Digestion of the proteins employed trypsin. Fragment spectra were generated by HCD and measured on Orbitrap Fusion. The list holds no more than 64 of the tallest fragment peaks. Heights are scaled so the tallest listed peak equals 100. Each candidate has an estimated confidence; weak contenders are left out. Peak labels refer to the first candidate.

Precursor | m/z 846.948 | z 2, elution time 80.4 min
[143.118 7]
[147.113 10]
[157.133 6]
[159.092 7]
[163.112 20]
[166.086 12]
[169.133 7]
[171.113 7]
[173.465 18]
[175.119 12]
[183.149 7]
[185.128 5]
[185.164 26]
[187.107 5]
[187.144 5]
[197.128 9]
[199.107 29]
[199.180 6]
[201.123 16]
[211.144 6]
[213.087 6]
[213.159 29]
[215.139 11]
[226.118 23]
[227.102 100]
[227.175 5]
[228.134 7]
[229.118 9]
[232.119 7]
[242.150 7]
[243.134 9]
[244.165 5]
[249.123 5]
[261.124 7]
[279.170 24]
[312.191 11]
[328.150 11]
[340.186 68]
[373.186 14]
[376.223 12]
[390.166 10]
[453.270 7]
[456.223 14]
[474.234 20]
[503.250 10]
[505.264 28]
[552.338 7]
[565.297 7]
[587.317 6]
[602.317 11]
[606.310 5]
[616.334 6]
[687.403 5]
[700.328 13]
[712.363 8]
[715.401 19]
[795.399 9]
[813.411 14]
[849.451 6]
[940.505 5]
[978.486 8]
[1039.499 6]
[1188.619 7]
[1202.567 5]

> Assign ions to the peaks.
340.186: int PEL, 213.159: b2, 505.264: y4, 185.164: a2, 279.170: y2, 474.234: int PQFT, 715.401: b6, 373.186: int PQF, 700.328: int PQFTPE, 376.223: b3, 166.086: y1, 328.150: int TPE, 602.317: b5, 390.166: int YPE, 503.250: int YPEL, 712.363: int PELPQF, 978.486: y8, 1188.619: b10, 565.297: int PELPQ, 687.403: a6, 940.505: b8, 606.310: y5

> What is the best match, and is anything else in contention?
1) IVYPELPQFTPEIF, 0.99

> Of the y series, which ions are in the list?
y1, y2, y4, y5 and y8.